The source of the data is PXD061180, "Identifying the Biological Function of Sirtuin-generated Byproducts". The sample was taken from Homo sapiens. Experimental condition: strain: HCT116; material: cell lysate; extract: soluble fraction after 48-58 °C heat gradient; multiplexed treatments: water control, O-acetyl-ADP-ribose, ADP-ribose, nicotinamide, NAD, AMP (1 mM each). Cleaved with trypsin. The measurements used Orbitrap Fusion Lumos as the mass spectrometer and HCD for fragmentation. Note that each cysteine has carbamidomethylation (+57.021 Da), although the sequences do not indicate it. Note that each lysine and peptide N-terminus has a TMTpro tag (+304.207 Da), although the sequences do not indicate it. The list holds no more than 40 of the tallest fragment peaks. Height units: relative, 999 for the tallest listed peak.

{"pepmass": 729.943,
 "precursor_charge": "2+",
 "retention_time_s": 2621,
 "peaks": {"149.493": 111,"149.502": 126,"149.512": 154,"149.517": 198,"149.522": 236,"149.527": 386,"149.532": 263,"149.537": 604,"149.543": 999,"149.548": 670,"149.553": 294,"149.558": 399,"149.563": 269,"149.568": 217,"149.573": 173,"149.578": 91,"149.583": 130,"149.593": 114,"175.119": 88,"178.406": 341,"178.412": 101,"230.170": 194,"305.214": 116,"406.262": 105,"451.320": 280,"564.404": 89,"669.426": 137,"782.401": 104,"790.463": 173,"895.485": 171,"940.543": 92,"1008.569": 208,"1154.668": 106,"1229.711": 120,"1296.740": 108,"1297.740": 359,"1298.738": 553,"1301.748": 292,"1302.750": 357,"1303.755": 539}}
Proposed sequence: TIGVDFAK 0.90
Molecular formula: C55[13C]14H113N11[15N]4O18 | Calculated mass: 1457.8739 Da | Intensity explained: 11% | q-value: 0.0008 | Protein's organism: Homo sapiens | Order not fixed by the main ion series: G3-D5, F6-A7
Marked peaks: 451.320 y1 | 669.426 y3 | 940.543 y6 | 406.262 b1 | 790.463 b5 | 1008.569 b7 | 305.214 intact tag